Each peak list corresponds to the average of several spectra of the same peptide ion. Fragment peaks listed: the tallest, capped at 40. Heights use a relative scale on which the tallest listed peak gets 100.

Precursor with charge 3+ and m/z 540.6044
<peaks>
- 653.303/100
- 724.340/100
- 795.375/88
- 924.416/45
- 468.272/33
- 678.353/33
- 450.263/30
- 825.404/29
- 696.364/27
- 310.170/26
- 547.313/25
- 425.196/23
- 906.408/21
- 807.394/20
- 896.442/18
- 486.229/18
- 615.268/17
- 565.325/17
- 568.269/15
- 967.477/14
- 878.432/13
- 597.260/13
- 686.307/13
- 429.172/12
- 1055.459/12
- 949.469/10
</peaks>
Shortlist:
#1 EKPLPMEAALN[Deamidated]DYK: 99%
Monoisotopic mass: 1618.7913 Da
Share of listed intensity explained: 92%
Bonds covered: 8 of 13
Protein match: 4-hydroxy-7-methoxy-3-oxo-3,4-dihydro-2H-1,4-benzoxazin-2-yl glucoside beta-D-glucosidase 2, chloroplastic (GLU2, Q41761)
Taxon: Zea mays
Interpreted peaks: y5 at 653.303, y6 at 724.340, y7 at 795.375, y8 at 924.416, b4 at 468.272, b6-H2O at 678.353, b4-H2O at 450.263, b7 at 825.404, b6 at 696.364, y2 at 310.170, b5-H2O at 547.313, y3 at 425.196, y8-H2O at 906.408, b7-H2O at 807.394, b8 at 896.442, b5 at 565.325, internal PLPME at 568.269, b9 at 967.477, b8-H2O at 878.432, internal PMEA at 429.172, y9 at 1055.459, b9-H2O at 949.469

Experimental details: Sample from Zea mays. Fragmentation technique: CID.